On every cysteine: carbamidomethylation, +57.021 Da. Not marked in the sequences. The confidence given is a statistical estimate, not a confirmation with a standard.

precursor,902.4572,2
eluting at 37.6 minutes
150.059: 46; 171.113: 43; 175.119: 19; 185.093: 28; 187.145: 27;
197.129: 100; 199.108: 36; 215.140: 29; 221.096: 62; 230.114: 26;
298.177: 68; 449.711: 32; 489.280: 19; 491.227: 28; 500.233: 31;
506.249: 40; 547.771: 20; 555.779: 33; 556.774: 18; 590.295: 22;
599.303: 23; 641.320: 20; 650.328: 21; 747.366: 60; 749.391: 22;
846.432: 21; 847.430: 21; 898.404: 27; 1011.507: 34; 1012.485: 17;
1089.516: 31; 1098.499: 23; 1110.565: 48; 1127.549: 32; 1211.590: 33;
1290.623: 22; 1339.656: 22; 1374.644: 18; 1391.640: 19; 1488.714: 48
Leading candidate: LTTPTYGDLNHLVSAAM (strong, 90%)
PTMs: none | Molecular formula: C79H126N20O26S | Theoretical neutral mass: 1802.8873 Da | Error: +7.0 ppm | Backbone bonds with an ion: 7 of 16 | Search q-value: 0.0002 | Measured neutral mass: 1802.900 Da | Order not fixed by the main ion series: L1-T2, G7-A15
Marked peaks:
150.06 y_1+
187.15 a_2+
197.13 b_2-H2O+
215.14 b_2+
221.10 y_2+
230.11 int. SAA
298.18 b_3-H2O+
1127.55 y_11+
1290.62 y_12+
1374.64 y_13-NH3+
1391.64 y_13+
1488.71 y_14+

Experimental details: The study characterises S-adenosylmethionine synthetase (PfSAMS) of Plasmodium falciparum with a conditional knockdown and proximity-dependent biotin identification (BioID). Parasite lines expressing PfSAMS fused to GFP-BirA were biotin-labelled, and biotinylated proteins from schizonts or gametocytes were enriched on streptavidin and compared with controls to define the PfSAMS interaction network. Experimental condition: organism: Plasmodium falciparum; strain: NF54; extract: streptavidin pull-down of biotinylated proteins; method: nanoLC-MS/MS Orbitrap Exploris 480 DDA positive mode. Protein cleavage by trypsin. The data were collected using HCD fragmentation.